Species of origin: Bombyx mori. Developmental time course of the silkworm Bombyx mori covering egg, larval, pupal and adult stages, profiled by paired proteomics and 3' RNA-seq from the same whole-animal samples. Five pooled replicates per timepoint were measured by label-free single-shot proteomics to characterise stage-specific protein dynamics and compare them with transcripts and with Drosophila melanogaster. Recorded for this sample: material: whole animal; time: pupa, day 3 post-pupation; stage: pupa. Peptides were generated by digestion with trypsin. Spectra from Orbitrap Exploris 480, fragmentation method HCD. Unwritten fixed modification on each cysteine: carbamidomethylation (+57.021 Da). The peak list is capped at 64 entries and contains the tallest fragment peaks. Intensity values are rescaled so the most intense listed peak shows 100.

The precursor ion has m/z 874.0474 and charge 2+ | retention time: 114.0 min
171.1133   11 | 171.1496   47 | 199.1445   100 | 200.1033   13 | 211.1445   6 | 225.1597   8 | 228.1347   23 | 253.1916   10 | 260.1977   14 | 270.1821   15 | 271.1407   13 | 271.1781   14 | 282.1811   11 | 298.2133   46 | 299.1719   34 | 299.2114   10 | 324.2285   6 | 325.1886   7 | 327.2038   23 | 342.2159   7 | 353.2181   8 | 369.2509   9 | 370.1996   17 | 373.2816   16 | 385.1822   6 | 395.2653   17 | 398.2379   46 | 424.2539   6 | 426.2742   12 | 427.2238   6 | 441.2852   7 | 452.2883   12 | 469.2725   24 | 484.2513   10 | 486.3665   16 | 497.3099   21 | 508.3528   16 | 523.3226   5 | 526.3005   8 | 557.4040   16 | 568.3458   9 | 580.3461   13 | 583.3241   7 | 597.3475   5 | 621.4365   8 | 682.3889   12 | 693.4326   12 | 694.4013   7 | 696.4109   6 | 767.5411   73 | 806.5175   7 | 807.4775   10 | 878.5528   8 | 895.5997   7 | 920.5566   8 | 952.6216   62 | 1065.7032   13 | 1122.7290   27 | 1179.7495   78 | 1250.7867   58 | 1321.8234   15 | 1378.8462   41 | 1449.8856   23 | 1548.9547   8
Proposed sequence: VVVAGAAGGIGQPLALLLK
Match confidence: 99%
Runners-up: none
Matched intensity: 75%; Bonds covered: 15 of 18; Protein match: Malate dehydrogenase (A0A8R2AS55); Neutral mass: 1746.080 Da; Stretches of unproven order: P13-L14, L18-K19
Marked peaks: 171.1133 is VA internal, 171.1496 is a2, 199.1445 is b2, 200.1033 is AGA internal, 211.1445 is PL internal, 228.1347 is VAG internal, 260.1977 is y2, 270.1821 is VVA internal, 271.1407 is AGAA internal, 282.1811 is PLA internal, 298.2133 is b3, 299.1719 is IGQ internal, 327.2038 is VVAG internal, 369.2509 is b4, 373.2816 is y3, 395.2653 is PLAL internal, 426.2742 is b5, 486.3665 is y4, 497.3099 is b6, 508.3528 is PLALL internal, 557.4040 is y5, 568.3458 is b7, 621.4365 is PLALLL internal, 682.3889 is b9, 767.5411 is y7, 895.5997 is y8, 952.6216 is y9, 1065.7032 is y10, 1122.7290 is y11, 1179.7495 is y12, 1250.7867 is y13, 1321.8234 is y14, 1378.8462 is y15, 1449.8856 is y16, 1548.9547 is y17